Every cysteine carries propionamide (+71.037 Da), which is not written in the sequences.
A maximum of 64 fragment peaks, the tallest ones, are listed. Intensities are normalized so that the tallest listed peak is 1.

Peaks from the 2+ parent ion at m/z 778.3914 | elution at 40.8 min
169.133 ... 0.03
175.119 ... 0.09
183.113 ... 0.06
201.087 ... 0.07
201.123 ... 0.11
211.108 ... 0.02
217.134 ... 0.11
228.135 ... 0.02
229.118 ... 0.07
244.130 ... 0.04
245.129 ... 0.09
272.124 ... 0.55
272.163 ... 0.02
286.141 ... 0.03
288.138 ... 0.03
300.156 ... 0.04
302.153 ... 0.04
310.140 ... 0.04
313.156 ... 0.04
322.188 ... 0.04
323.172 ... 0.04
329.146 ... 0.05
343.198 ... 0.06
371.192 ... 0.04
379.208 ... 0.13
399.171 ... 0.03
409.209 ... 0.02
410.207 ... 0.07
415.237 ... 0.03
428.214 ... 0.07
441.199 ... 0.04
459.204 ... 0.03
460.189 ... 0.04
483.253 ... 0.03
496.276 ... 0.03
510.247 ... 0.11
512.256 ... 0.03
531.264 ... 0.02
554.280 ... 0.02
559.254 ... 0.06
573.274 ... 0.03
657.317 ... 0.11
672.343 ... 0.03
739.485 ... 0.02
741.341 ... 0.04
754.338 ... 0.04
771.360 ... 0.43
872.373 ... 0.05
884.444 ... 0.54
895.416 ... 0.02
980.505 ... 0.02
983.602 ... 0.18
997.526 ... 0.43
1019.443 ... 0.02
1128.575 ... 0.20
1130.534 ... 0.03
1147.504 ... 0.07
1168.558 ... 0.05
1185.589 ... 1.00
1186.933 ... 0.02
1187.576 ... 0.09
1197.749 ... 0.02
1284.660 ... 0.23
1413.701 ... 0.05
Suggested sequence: AAEVGMLLNFMGFR
Confidence: confident, 99%
Next best: none found
Formula: C70H110N18O18S2 | Precursor mass error: -0.3 ppm | Matched intensity: 79% | Backbone bonds with an ion: 12 of 13 | Order taken from the database: none
Interpreted peaks:
- 175.119: y1
- 322.188: y2
- 379.208: y3
- 510.247: y4
- 657.317: y5
- 771.360: y6
- 884.444: y7
- 997.526: y8
- 1128.575: y9
- 1185.589: y10
- 1284.660: y11
- 1413.701: y12
- 272.124: b3
- 371.192: b4
- 428.214: b5
- 559.254: b6
- 672.343: b7
- 754.338: y6-NH3
- 980.505: y8-NH3
- 1168.558: y10-NH3
- 410.207: b5-H2O
- 244.130: a3
- 343.198: a4
- 201.087: internal AE
- 201.123: internal EV-CO
- 211.108: internal EV-H2O
- 228.135: internal LN
- 229.118: internal EV
- 245.129: internal ML
- 286.141: internal EVG
- 288.138: internal VGM
- 300.156: internal AEV
- 302.153: internal GML
- 415.237: internal GMLL

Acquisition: Digestion protease: trypsin. Mass spectrometer: Orbitrap Exploris 240. Fragmentation method: HCD.